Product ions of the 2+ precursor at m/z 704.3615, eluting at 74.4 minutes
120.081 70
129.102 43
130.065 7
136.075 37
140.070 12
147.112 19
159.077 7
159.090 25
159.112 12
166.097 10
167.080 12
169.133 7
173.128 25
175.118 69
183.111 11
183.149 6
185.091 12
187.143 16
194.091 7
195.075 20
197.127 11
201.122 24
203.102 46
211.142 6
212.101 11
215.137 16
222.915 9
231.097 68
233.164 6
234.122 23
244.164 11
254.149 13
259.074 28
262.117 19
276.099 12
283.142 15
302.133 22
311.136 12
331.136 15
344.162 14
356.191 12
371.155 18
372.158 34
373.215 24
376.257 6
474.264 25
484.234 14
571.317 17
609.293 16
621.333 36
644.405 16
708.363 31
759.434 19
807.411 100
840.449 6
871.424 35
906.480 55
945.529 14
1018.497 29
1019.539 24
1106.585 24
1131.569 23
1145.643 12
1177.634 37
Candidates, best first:
1) TEASLVWFTPTR (firm)
Mods: none
Molecular formula: C65H98N16O19
Error: -7.8 ppm
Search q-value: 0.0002
Source protein: DNA polymerase subunit gamma-2 (Polg2, Q9QZM2)
Protein positions: 209-220
Stretches of unproven order: T1-E2, S4-L5, P10-T11
Fragment matches: 175.118 (y(1)), 373.215 (y(3)), 474.264 (y(4)), 621.333 (y(5)), 807.411 (y(6)), 906.480 (y(7)), 1106.585 (y(9)), 1177.634 (y(10)), 231.097 (b(2)), 302.133 (b(3)), 356.191 (y(3)-17), 371.155 (b(4)-18), 484.234 (b(5)-18), 203.102 (a(2)), 159.077 (internal AS), 173.128 (internal SL-28), 183.111 (internal SL-18), 201.122 (internal SL), 120.081 (F immonium), 159.090 (W immonium)
Another precursor seems to contribute: QM(ox)LFYVTAFDR (2+), giving 276.099 (b(2)), 609.293 (y(5)), 708.363 (y(6)), 871.424 (y(7)), 1018.497 (y(8))

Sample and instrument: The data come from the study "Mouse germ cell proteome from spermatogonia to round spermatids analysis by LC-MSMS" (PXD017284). The material is from Mus musculus. Conditions of this sample: material: male germ cells; fraction: fraction 4. enzyme=trypsin. MS/MS on Q Exactive HF, fragmentation by HCD.